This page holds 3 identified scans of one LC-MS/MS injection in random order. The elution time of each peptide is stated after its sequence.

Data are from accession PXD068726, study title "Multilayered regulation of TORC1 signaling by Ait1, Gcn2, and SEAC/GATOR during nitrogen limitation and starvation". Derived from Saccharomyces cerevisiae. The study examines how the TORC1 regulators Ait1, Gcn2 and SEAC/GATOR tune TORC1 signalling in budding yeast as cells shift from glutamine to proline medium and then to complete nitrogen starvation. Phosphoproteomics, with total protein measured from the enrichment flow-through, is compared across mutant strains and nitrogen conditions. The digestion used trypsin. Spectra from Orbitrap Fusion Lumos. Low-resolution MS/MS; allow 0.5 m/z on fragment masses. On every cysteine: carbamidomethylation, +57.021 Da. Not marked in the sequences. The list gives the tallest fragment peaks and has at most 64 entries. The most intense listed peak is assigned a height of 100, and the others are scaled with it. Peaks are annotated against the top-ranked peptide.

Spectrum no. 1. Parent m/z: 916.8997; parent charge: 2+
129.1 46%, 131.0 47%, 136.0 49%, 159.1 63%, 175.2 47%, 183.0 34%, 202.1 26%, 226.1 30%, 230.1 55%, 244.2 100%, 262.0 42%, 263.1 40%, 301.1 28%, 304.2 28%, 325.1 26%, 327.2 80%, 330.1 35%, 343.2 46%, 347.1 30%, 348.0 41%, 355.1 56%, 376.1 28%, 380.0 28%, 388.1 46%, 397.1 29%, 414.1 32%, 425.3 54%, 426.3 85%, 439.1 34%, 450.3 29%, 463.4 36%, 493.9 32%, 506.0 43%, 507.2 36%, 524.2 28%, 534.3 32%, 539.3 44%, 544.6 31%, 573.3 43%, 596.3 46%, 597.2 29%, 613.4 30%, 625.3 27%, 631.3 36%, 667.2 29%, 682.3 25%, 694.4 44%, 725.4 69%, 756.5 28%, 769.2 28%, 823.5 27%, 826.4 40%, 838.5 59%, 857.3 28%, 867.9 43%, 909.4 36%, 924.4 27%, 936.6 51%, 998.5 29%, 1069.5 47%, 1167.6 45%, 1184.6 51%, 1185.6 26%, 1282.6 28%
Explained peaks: 244.2 is y2 +PK, 425.3 is y3 +T(ph), 524.2 is y4 +V, 694.4 is y6 +GI, 823.5 is y7 +E, 936.6 is y8 +L, 1167.6 is y10 +CA, 1282.6 is y11 +D, 159.1 is b2 +SA, 388.1 is b4 +DN, 826.4 is b7 +YDC, 129.1 is y1-H2O, 226.1 is y2-H2O, 327.2 is y3-H3PO4, 426.3 is y4-H3PO4, 539.3 is y5-H3PO4, 596.3 is y6-H3PO4, 725.4 is y7-H3PO4, 838.5 is y8-H3PO4, 1069.5 is y10-H3PO4, 1184.6 is y11-H3PO4, 534.3 is b5-NH3, 131.0 is a2, 867.9 is p-H3PO4²⁺, 136.0 is imm(Y), 1185.6 is y11-H3PO4 isotope
Leading candidate: SADNYDCALEGIVT(ph)PK
Probability: 99%
Recorded at 117.2 min

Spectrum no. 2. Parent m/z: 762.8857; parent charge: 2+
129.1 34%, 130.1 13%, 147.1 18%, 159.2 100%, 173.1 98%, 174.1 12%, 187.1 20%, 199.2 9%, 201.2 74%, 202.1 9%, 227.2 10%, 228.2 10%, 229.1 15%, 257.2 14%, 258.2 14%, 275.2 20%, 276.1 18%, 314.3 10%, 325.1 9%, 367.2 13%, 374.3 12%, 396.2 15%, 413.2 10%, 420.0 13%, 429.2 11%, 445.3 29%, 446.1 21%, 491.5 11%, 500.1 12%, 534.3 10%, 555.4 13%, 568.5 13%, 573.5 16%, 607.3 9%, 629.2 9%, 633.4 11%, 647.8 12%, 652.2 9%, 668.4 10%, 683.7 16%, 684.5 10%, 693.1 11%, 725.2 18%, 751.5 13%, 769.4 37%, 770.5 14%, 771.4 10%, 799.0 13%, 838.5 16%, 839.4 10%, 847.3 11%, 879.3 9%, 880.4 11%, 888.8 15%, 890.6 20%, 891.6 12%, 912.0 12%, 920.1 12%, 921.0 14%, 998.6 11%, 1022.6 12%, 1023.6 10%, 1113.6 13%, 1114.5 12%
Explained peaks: 147.1 is y1 +K, 275.2 is y2 +K, 374.3 is y3 +V, 445.3 is y4 +A, 573.5 is y5 +Q, 769.4 is y7 +PV, 201.2 is b2 +SL, 314.3 is b3 +L, 429.2 is b4 +D, 129.1 is y1-H2O, 257.2 is y2-H2O, 258.2 is y2-NH3, 555.4 is y5-H2O, 838.5 is y8-H3PO4, 998.6 is y9-H3PO4, 1113.6 is y10-H3PO4, 173.1 is a2, 770.5 is y7 isotope, 839.4 is y8-H3PO4 isotope
Leading candidate: SLLDCS(ph)PVQAVKK
Probability: 99%
Recorded at 87.0 min

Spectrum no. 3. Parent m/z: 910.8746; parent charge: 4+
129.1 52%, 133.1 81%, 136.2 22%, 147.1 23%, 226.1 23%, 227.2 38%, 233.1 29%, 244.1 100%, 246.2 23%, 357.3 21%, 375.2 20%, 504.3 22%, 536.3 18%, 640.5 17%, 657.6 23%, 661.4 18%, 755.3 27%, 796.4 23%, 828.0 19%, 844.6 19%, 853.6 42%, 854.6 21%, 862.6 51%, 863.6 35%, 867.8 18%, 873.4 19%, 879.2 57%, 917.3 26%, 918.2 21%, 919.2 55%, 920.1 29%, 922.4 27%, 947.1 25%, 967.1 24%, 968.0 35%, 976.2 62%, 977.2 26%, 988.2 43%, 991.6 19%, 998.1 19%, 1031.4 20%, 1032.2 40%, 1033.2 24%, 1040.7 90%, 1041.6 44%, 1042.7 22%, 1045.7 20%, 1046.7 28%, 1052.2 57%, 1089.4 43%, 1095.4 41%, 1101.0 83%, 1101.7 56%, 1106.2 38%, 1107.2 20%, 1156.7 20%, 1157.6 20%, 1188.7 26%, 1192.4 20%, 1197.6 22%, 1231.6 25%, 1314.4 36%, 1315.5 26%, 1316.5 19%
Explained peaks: 147.1 is y1 +K, 246.2 is y2 +V, 375.2 is y3 +E, 504.3 is y4 +E, 755.3 is y6 +NH, 968.0 is y17²⁺, 1089.4 is y19²⁺ +EN, 244.1 is b2 +DQ, 536.3 is b4 +YE, 1231.6 is b10, 1046.7 is b27³⁺, 129.1 is y1-H2O, 357.3 is y3-H2O, 862.6 is y16-H3PO4²⁺, 919.2 is y17-H3PO4²⁺, 976.2 is y18-H3PO4²⁺, 1106.2 is y20-H3PO4²⁺, 226.1 is b2-H2O, 828.0 is y15²⁺ or y22³⁺, 1314.4 is b11-H2O or y24-H3PO4²⁺, 136.2 is imm(Y)
Leading candidate: DQYEQDHEDATMENLS(ph)LNDRDGGGDNHEEVK
Probability: 99%
Recorded at 82.4 min